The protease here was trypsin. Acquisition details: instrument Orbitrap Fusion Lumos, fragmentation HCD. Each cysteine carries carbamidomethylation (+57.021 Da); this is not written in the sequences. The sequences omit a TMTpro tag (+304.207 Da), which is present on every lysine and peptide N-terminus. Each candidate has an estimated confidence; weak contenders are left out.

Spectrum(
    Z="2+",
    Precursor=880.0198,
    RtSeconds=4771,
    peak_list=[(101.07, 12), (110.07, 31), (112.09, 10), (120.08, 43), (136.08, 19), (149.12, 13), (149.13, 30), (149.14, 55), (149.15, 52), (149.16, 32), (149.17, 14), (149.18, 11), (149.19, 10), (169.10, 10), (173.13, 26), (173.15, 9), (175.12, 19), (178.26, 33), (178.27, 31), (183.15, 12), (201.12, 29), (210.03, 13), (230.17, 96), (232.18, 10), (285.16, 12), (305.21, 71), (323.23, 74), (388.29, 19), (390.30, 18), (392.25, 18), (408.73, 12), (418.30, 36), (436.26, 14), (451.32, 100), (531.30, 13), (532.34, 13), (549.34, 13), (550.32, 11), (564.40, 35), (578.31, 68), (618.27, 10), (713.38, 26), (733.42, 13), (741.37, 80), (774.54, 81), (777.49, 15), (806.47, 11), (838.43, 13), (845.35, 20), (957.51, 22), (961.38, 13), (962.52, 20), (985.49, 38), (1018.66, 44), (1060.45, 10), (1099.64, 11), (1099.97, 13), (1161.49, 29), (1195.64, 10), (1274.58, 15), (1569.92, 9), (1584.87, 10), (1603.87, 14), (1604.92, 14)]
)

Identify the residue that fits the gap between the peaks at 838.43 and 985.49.
The difference is 147.06, which corresponds to phenylalanine (F), residue mass 147.07.

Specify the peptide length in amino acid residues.
Residue count: 10.

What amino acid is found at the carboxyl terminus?
Lysine, K.

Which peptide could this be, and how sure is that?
{"SGEYPFPLIK": "confident, 99%"}

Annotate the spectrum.
451.32  y1+
564.40  y2+
774.54  y4+
1018.66  y6+
392.25  b1+
578.31  b3+
741.37  b4+
838.43  b5+
985.49  b6+
1195.64  b8+
550.32  a3+
713.38  a4+
957.51  a6+
120.08  imm F
136.08  imm Y
305.21  cleaved tag

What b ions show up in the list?
b1, b3, b4, b5, b6 and b8.

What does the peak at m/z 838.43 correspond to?
Assignment for m/z 838.43: b5+, i.e. the first 5 residues (SGEYP), charge 1+.

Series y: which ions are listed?
y1, y2, y4 and y6.

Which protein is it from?
Medium-chain specific acyl-CoA dehydrogenase, mitochondrial (Acadm, P45952), residues 70 to 79.